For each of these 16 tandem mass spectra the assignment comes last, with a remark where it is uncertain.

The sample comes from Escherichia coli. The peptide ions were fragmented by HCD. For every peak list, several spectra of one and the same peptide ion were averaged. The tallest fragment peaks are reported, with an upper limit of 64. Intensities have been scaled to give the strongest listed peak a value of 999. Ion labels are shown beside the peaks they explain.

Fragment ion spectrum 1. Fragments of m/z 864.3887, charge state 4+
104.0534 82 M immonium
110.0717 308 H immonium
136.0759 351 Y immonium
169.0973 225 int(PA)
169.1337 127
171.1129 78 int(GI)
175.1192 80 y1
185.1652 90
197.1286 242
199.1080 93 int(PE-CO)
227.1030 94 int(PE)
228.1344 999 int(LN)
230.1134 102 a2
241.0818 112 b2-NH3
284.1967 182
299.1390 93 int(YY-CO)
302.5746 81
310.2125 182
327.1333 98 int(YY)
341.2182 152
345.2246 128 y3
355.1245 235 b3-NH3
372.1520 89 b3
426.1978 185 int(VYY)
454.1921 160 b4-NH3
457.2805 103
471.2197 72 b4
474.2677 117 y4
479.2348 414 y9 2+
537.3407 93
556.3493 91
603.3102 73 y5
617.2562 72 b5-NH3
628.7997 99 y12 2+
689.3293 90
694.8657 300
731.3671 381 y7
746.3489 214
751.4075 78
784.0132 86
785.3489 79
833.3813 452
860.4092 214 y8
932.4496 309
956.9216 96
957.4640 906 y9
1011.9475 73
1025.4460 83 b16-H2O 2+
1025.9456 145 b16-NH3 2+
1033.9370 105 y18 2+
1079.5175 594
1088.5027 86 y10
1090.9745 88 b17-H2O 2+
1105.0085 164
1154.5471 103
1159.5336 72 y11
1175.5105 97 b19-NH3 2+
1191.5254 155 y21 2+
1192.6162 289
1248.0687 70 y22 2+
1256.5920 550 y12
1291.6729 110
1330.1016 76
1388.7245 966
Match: QENVYYYITTLNENYHMPAMPEGAEEGIR plus a sodium ion in place of a proton (+21.982 Da), site not determined
Estimated confidence: near certain, 99%

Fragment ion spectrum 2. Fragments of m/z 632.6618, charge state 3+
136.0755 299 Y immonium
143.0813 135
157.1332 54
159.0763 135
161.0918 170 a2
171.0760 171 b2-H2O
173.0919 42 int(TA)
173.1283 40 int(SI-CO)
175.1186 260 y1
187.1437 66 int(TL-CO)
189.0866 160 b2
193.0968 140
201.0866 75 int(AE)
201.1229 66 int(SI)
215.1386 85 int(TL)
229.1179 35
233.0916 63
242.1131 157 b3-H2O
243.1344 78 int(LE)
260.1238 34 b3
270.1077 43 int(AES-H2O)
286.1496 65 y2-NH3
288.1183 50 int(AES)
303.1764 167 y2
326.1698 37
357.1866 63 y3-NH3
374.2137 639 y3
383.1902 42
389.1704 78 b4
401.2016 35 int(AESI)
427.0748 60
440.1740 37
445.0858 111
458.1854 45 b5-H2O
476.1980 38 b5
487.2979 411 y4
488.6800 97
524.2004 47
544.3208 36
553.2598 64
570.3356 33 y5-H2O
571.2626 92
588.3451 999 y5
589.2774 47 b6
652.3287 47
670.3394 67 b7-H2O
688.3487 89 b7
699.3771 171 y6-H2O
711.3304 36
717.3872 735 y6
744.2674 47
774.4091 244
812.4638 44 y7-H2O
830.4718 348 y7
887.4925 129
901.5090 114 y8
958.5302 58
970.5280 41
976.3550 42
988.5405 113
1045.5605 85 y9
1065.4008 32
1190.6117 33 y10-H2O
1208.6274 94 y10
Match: STAESIVYS(cam)ALETLAQR
Estimated confidence: near certain, 99%

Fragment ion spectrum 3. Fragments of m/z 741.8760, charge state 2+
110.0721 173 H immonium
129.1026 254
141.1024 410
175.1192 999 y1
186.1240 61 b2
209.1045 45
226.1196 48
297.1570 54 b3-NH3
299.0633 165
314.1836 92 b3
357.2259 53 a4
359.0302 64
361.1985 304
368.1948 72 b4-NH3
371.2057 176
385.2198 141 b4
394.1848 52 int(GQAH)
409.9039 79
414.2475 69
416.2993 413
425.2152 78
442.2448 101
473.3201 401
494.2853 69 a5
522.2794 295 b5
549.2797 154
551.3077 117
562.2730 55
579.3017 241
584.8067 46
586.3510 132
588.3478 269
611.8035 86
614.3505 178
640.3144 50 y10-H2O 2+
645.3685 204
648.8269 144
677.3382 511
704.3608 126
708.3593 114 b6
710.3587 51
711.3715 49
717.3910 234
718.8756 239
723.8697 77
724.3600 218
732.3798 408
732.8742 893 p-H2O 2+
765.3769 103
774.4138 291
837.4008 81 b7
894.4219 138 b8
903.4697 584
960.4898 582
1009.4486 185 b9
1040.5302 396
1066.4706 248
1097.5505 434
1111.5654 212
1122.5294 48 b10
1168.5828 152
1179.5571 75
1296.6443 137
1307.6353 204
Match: KGQAHWEGDIK(cm)R
Estimated confidence: near certain, 99%

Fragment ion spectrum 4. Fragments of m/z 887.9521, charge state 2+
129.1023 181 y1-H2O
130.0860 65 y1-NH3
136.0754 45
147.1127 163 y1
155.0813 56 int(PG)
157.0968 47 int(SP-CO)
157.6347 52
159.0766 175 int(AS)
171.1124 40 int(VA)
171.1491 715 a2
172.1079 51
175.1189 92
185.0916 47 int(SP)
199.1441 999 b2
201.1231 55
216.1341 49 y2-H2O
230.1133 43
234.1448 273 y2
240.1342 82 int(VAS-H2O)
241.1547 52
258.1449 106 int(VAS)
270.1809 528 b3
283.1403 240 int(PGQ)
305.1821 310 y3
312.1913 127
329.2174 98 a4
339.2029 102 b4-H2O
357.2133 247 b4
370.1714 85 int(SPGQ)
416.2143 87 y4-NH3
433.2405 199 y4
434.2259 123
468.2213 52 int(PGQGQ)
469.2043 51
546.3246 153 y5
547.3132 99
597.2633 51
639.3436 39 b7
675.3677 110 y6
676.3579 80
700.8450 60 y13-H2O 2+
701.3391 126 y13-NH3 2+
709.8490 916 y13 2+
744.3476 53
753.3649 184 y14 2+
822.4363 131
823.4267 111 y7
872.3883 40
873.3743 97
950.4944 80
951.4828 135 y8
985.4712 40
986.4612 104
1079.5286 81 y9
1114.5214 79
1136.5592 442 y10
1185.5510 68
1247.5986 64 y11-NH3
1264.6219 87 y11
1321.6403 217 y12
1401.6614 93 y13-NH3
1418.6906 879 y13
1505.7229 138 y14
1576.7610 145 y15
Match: VVASPGQGQQF(deam)EIQASK
Estimated confidence: near certain, 99%

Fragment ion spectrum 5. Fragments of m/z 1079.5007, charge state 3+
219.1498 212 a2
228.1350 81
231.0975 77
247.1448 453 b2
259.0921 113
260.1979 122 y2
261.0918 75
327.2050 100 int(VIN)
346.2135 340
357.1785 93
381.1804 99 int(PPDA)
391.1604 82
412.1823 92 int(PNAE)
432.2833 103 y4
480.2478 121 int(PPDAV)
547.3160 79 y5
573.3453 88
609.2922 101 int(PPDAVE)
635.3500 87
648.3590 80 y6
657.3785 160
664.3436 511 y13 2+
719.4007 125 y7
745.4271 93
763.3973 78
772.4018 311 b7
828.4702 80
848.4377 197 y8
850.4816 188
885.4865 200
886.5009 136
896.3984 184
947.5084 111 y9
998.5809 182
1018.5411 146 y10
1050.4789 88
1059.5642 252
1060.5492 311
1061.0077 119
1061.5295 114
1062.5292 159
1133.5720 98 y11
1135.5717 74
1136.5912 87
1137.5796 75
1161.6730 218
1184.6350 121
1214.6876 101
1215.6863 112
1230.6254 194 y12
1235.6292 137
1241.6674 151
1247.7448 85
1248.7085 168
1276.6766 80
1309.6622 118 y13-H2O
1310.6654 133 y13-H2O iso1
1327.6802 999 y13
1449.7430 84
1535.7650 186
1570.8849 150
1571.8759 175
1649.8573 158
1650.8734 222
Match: FVINPGT(carb)PNAEC(cam)GVSYC(cam)PPDAVEATDTALK
Estimated confidence: very likely, 90%

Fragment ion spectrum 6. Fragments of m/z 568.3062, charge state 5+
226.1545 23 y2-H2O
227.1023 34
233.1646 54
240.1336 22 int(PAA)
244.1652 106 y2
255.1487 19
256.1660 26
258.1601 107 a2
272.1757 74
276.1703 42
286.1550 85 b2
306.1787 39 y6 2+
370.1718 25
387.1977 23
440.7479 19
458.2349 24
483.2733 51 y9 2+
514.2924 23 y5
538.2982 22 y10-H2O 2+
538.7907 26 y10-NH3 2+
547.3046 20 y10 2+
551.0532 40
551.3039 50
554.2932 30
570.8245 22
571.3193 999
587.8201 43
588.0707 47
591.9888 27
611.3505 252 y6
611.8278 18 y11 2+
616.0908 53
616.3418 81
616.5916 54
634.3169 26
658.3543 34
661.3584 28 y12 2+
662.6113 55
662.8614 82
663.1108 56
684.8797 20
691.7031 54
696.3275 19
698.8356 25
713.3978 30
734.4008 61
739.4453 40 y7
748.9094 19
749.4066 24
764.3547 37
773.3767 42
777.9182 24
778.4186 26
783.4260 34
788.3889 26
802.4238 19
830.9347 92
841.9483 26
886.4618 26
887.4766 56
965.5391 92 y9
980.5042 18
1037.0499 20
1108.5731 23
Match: VWIFKGEILGGM(carb)AAVEQPEKPAAQPK
Estimated confidence: very likely, 90%

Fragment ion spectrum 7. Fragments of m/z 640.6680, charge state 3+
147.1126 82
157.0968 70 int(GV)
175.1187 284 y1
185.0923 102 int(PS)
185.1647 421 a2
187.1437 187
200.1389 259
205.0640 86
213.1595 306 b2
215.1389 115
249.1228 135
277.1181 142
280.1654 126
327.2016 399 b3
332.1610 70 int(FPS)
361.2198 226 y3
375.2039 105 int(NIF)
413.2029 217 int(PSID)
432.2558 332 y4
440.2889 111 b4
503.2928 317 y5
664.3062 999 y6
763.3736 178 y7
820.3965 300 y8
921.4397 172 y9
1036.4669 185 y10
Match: VLNIFPSIDTGVC(cm)AASVR
Estimated confidence: near certain, 99%

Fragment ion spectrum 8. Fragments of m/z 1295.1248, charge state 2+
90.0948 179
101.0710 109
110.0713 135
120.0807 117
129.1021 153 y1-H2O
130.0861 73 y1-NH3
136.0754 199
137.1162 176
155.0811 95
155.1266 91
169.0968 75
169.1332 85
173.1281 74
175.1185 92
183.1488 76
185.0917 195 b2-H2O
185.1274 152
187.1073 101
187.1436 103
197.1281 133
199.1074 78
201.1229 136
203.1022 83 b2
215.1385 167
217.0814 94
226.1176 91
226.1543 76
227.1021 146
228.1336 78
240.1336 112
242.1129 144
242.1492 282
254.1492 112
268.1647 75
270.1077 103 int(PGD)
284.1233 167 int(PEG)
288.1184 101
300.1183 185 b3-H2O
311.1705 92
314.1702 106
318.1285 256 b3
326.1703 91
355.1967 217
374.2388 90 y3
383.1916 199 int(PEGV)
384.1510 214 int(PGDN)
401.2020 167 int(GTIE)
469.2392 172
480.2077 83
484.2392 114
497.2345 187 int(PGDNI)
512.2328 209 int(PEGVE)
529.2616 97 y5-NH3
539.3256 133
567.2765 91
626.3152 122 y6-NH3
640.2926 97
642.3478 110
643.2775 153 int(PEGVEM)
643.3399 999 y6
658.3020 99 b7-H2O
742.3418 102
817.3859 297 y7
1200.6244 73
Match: TTDVTGTIELPEGVEMVM(carb)PGDNIK
Estimated confidence: toss-up, 60%
Other possibilities: anything else, toss-up, 40%

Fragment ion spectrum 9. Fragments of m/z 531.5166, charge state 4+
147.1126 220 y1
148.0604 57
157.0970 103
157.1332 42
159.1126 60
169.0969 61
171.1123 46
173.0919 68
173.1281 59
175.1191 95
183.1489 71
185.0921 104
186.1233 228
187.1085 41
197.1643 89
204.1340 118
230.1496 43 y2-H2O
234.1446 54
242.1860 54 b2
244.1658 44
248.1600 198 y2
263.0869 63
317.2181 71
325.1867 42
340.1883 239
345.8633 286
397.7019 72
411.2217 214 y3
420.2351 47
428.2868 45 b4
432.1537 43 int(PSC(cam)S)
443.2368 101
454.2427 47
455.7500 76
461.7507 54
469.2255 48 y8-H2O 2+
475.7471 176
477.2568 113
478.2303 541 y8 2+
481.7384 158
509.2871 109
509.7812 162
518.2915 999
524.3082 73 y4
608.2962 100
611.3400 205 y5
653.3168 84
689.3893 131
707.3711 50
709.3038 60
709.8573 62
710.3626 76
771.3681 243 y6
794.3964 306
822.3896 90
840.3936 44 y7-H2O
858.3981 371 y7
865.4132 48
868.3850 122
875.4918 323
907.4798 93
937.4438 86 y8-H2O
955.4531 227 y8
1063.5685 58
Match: KISVMGHGM(cam)GIPSC(cam)SIYTK
Estimated confidence: toss-up, 40%
Other possibilities: KISVM(cam)GHGMGIPSC(cam)SIYTK, long shot, 30%; KISVMGH(cam)GMGIPSC(cam)SIYTK, long shot, 25%; (cam)-KISVMGHGMGIPSC(cam)SIYTK, long shot, 5%
The peaks do not settle the modification site.

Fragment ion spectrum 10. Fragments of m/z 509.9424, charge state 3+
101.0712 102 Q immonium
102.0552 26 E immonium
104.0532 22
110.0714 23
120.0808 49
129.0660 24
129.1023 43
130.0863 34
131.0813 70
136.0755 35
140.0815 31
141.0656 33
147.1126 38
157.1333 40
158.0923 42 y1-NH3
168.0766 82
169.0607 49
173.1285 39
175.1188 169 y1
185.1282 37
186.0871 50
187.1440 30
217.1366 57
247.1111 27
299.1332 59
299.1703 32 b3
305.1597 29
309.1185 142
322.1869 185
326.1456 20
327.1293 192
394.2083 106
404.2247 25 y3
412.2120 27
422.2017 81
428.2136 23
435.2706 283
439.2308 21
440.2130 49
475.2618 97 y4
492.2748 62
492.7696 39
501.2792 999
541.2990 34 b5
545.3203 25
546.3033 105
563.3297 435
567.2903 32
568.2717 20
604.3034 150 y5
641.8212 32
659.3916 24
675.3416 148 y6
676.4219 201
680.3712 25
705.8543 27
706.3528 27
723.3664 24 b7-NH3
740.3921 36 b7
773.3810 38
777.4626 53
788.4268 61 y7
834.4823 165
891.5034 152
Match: VAN(me)LEAQLAEAQTR
Estimated confidence: near certain, 99%

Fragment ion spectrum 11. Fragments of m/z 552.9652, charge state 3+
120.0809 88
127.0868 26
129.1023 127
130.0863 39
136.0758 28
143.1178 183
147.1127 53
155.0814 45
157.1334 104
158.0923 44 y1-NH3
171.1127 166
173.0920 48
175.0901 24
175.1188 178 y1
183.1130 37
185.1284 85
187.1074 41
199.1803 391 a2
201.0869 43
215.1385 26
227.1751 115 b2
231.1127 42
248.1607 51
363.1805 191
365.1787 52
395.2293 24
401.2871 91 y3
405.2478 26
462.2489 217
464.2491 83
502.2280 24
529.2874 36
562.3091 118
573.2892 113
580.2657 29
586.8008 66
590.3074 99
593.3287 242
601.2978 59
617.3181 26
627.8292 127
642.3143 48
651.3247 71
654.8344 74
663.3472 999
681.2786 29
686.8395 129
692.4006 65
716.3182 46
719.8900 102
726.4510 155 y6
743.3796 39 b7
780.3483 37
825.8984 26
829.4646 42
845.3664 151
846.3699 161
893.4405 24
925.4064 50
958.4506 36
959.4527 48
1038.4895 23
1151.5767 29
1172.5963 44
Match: LIAMAENM(cam)PIDILR
Estimated confidence: likely, 75%
Other possibilities: LIAM(cam)AENMPIDILR, long shot, 10%; anything else, long shot, 15%
The peaks do not settle the modification site.

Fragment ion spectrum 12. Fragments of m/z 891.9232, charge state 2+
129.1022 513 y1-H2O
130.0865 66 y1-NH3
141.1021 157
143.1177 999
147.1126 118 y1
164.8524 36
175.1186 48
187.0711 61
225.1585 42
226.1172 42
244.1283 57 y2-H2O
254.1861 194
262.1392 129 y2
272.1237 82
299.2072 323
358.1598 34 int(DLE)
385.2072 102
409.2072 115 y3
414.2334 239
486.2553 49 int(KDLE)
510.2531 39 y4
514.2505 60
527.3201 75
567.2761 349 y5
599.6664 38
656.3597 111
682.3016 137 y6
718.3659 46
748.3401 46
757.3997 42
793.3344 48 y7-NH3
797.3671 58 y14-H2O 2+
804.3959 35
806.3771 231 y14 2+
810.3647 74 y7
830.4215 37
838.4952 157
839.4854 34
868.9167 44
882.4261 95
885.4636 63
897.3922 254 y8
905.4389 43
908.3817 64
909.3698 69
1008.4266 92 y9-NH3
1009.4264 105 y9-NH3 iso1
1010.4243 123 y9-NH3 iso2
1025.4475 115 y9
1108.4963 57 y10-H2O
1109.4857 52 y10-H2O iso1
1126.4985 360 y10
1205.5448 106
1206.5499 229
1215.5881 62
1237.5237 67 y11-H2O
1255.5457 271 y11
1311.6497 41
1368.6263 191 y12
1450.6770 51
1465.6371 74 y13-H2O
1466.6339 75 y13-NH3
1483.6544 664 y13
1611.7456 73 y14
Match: (cm)-LKDLETQSQDGTFDK
Estimated confidence: near certain, 99%

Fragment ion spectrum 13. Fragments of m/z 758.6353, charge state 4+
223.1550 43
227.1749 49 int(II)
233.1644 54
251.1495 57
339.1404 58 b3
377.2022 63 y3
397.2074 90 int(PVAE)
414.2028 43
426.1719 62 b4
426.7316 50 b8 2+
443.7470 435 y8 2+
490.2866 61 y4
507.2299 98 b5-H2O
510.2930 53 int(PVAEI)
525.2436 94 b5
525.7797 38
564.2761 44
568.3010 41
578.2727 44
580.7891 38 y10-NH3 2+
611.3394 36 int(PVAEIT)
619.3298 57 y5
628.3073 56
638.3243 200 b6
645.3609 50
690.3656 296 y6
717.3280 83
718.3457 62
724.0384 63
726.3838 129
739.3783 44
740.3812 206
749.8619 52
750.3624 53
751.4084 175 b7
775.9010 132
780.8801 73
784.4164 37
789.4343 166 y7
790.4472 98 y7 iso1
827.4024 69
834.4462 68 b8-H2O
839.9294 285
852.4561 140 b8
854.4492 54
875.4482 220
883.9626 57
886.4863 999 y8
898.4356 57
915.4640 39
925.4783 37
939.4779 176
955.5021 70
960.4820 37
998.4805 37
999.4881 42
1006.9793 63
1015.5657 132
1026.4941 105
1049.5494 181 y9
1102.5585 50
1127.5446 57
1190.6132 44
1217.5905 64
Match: NSHSVIITPGYGM(cam)AVAQAQYPVAEITEK
Estimated confidence: very likely, 90%

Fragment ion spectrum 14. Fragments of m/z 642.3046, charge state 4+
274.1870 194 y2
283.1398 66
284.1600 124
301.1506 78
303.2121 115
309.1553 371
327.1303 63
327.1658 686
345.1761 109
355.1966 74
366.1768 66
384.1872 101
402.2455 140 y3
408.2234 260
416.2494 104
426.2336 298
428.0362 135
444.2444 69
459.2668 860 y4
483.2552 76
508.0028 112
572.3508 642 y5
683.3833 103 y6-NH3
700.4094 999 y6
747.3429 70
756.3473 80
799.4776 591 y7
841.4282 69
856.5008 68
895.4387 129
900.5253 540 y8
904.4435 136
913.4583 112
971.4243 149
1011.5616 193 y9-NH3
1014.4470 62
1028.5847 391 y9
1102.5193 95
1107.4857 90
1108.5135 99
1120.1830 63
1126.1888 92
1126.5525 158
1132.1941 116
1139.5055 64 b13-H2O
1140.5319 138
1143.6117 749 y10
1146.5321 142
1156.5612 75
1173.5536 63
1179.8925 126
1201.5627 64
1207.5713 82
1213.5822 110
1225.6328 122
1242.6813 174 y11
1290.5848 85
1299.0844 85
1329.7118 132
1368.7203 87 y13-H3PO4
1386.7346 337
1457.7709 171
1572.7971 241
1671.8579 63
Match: GEVVNAACAVDAGS(ph)VDQTVQLGQVR
Estimated confidence: very likely, 90%

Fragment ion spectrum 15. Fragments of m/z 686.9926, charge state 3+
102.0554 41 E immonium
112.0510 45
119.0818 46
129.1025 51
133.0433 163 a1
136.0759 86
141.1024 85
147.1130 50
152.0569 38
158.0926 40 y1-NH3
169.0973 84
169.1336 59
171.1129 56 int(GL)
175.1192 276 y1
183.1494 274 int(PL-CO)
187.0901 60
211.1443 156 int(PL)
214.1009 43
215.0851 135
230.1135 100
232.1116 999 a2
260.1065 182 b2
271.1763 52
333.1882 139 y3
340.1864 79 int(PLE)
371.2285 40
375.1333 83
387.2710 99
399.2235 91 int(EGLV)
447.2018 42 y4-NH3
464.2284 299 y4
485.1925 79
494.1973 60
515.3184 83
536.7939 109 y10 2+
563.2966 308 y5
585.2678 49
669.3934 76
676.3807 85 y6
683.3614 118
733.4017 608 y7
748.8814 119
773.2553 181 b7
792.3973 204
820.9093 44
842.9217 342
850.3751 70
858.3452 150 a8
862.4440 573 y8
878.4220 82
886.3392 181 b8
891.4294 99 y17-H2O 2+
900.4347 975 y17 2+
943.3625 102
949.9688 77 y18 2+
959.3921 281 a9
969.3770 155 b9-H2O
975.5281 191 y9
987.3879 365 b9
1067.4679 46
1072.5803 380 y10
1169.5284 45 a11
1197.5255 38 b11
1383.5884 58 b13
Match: C(cam)VDTSMGLTPLEGLVMGTR with a sodium ion in place of a proton (+21.982 Da); the site is not settled
Estimated confidence: near certain, 99%

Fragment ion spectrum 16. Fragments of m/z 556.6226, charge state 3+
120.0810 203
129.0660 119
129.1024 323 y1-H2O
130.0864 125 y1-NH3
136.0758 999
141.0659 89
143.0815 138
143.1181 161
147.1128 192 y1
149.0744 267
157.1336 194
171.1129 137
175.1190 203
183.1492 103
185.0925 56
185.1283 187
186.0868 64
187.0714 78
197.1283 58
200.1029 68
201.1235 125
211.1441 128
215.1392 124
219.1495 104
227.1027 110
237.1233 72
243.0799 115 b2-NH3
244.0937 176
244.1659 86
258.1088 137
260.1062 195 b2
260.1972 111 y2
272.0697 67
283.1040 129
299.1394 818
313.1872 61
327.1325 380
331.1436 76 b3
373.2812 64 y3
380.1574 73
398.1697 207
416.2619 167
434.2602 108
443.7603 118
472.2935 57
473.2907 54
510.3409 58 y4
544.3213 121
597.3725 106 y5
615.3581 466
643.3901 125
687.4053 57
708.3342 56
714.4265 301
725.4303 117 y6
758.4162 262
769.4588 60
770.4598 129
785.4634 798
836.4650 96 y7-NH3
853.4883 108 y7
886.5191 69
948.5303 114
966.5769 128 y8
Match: MQAAS(fo)GQLQQSHLLK
Estimated confidence: very likely, 90%